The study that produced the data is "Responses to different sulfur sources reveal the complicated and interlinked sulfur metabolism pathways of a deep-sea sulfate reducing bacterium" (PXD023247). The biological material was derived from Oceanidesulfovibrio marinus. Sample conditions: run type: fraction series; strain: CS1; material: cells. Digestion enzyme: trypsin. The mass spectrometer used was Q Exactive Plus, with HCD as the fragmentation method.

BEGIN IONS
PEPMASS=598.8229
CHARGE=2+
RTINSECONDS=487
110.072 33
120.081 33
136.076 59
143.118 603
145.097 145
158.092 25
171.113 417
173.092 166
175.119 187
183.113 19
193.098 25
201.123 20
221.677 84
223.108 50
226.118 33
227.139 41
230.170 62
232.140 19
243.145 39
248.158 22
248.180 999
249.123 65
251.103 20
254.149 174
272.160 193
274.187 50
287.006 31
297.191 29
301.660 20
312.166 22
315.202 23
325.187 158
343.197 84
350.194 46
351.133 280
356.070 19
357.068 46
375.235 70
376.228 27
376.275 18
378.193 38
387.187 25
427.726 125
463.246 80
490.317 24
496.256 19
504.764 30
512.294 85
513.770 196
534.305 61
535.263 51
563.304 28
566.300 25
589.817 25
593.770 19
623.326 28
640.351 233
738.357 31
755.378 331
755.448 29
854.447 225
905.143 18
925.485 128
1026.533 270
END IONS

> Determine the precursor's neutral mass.
The neutral mass is 1195.631 Da, from (m/z − 1.00728) × 2.

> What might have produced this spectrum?
AVTAVDQHTVR
Probability correct: 99%

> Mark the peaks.
110.07: imm(H); 143.12: a2; 145.10: int TA-CO; 158.09: y1-NH3; 171.11: b2; 173.09: int TA; 175.12: y1; 183.11: int VT-H2O; 201.12: int VT; 254.15: b3-H2O; 272.16: b3; 274.19: y2; 312.17: y5-NH3++; 315.20: a4; 325.19: b4-H2O; 343.20: b4; 375.24: y3; 378.19: y6++; 387.19: int TAVD; 427.73: y7++; 463.25: y8++; 504.76: y9-H2O++; 512.29: y4; 513.77: y9++; 563.30: y10++; 589.82: parent-H2O++; 623.33: y5-NH3; 640.35: y5; 738.36: y6-NH3; 755.38: y6; 854.45: y7; 925.49: y8; 1026.53: y9